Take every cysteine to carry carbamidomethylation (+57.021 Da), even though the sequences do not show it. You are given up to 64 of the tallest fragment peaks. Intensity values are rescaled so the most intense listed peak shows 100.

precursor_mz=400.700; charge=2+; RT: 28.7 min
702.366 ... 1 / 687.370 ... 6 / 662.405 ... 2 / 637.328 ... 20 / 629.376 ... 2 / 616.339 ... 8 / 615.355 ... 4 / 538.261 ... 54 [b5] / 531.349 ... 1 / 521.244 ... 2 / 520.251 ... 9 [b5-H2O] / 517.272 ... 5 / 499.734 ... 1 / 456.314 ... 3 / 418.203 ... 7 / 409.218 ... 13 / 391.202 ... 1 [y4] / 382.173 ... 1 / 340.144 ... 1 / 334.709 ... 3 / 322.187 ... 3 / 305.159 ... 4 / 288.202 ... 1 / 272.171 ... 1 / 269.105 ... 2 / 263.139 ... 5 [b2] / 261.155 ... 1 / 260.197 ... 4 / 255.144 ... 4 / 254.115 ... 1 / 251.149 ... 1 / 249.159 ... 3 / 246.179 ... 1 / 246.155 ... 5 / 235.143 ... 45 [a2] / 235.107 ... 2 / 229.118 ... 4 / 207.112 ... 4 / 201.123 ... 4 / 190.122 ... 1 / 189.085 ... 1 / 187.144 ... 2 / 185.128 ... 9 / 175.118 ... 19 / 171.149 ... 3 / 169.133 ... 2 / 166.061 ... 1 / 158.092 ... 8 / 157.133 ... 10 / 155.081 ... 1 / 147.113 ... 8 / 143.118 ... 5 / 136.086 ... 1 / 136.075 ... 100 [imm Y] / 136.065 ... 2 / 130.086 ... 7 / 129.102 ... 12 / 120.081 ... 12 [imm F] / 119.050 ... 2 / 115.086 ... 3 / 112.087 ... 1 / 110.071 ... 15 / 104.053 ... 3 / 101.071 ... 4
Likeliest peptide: VYFAGFP
Chance of being right: 65%
Observed mass: 799.385 Da

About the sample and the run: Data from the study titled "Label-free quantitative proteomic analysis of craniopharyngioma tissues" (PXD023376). Biological source: Homo sapiens. Digestion: trypsin. Instrument: Q Exactive Plus; fragmentation: HCD.